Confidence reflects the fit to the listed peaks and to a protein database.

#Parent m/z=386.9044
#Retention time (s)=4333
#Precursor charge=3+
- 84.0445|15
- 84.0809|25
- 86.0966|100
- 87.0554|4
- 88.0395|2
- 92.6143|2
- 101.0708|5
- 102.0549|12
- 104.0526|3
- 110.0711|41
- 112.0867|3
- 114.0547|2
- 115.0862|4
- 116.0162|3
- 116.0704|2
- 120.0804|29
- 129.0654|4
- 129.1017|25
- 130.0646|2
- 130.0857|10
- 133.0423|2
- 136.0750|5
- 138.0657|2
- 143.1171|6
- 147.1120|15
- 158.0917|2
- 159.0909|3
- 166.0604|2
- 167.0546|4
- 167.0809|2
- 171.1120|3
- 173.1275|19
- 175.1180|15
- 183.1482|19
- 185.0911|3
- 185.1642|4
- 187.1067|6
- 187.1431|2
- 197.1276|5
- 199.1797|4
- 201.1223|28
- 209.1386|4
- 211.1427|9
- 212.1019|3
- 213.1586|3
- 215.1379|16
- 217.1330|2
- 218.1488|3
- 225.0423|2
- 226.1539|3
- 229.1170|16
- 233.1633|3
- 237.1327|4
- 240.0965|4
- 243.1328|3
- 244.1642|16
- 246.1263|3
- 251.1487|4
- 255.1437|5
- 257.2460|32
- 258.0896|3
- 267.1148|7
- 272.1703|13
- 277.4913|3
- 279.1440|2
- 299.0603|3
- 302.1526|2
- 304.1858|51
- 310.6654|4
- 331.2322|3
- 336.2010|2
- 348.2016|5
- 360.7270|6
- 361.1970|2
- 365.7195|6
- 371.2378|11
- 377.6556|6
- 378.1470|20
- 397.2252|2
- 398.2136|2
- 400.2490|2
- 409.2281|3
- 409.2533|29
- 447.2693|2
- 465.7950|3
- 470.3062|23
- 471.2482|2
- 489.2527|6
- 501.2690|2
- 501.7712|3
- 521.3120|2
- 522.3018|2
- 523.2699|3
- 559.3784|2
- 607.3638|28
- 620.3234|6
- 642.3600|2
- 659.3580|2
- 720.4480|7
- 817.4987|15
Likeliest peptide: VEIPIHVVPR, confident, 99%
PTMs: none | Molecular formula: C54H91N15O13 | Theoretical neutral mass: 1157.6921 Da | Error: -0.6 ppm | Bonds covered: 8 of 9 | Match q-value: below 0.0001 | Source protein: BRCA1/BRCA2-containing complex subunit 3 (BRCC3, A0A671VMT1) | Location: 165-174 | Species: Sparus aurata | Observed mass: 1157.691 Da
Fragment ions:
mz,ion
86.0966,immonium L/I
304.1858,y5²⁺
110.0711,immonium H
409.2533,y7²⁺
607.3638,y5
201.1223,a2
470.3062,y4
183.1482,internal-IP-CO
215.1379,internal-EI-CO
229.1170,b2
175.1180,y1
817.4987,y7
84.0445,immonium E-H2O
272.1703,y2
102.0549,immonium E
371.2378,y3
211.1427,internal-IP
720.4480,y6
360.7270,y6²⁺
197.1276,internal-VP
255.1437,y2-NH3
348.2016,internal-PIH
251.1487,internal-IH
237.1327,internal-HV
209.1386,internal-HV-CO
465.7950,y8²⁺
243.1328,internal-EI
112.0867,immonium R-NH3
447.2693,internal-PIHV
521.3120,y9-H2O²⁺
158.0917,y1-NH3
336.2010,internal-HVV

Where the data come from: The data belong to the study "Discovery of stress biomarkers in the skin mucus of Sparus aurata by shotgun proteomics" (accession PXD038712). Sample species: Sparus aurata. Experimental condition: material: skin mucus; treatment: hypoxia. Enzymatic digestion was performed using trypsin. The spectra were recorded on Q Exactive.